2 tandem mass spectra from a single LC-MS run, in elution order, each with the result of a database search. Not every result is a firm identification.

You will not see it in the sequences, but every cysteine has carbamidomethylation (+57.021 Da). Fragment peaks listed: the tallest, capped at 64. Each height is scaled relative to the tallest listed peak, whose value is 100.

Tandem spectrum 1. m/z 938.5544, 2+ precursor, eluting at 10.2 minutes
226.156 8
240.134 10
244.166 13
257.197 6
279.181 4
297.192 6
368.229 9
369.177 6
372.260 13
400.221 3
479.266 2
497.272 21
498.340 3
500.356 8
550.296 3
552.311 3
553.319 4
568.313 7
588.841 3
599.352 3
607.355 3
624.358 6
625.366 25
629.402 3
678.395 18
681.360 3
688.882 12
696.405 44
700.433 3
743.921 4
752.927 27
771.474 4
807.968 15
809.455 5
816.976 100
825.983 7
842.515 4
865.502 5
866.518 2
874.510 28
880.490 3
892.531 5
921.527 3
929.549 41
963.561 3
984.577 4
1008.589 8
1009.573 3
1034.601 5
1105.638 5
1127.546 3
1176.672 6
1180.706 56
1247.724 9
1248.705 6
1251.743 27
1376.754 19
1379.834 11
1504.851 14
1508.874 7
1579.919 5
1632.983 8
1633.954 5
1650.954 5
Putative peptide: none found
Neutral mass: 1875.094 Da

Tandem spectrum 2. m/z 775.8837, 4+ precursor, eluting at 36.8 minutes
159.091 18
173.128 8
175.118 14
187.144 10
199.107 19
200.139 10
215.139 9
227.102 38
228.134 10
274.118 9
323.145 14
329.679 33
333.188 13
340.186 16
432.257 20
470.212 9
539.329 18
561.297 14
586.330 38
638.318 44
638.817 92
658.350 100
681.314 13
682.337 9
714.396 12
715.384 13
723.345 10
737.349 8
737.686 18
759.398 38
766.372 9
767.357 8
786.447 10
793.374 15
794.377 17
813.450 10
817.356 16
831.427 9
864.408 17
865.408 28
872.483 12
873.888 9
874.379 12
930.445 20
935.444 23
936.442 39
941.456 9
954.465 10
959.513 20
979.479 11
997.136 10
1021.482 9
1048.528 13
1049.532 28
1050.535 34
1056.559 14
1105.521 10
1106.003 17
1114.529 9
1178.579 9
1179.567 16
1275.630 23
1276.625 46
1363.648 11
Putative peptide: ANHFFAELPDKDLHQYDVSITPEVASR at M+1 (0.98)
Modified residues: none | Neutral mass: 3099.506 Da (M+1 peak)
Peak assignments:
ion	m/z
y1	175.118
b3	323.145
y6²⁺	329.679
y3	333.188
int(ELP)	340.186
y4	432.257
b4	470.212
y5	561.297
y6	658.350
b17³⁺	681.314
y7	759.398
b7	817.356
y8	872.483
b8	930.445
y9	959.513
b17²⁺	1021.482
b19-H2O²⁺	1105.521
b19-NH3²⁺	1106.003
b19²⁺	1114.529

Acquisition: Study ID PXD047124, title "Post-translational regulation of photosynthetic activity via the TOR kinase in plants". The sample under study is from Nicotiana benthamiana. Conditions of this sample: material: leaf; treatment: vehicle (DMSO). Enzyme used for proteolysis: trypsin. These are HCD spectra acquired on Q Exactive.